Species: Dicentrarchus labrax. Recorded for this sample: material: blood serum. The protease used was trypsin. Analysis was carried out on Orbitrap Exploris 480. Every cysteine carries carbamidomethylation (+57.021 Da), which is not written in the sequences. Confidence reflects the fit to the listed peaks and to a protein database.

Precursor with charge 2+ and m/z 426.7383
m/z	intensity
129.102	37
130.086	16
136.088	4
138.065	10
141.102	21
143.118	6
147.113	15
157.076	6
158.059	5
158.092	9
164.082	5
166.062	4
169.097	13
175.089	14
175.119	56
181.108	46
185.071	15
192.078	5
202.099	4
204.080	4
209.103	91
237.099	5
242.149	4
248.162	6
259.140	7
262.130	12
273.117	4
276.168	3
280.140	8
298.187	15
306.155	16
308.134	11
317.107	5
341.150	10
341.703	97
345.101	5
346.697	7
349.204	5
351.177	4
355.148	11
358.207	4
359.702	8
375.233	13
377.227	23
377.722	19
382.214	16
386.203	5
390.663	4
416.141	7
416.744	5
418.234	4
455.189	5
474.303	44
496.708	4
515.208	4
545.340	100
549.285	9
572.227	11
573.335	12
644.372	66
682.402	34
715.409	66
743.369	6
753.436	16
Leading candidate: HAAAVLDR - confident, 98%
Modified residues: none
Calculated monoisotopic mass: 851.4613 Da
Share of listed intensity explained: 35%
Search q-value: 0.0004
Cleavage: one end was not made by the enzyme
Residues the ladder does not order: V5-D7
Fragment ions:
175.119 → y1
573.335 → y5
644.372 → y6
715.409 → y7
358.207 → y7²⁺
209.103 → b2
280.140 → b3
351.177 → b4
158.092 → y1-NH3
273.117 → y2-NH3
386.203 → y3-NH3
349.204 → y7-H2O²⁺
262.130 → b3-H2O
181.108 → a2
242.149 → internal-AAV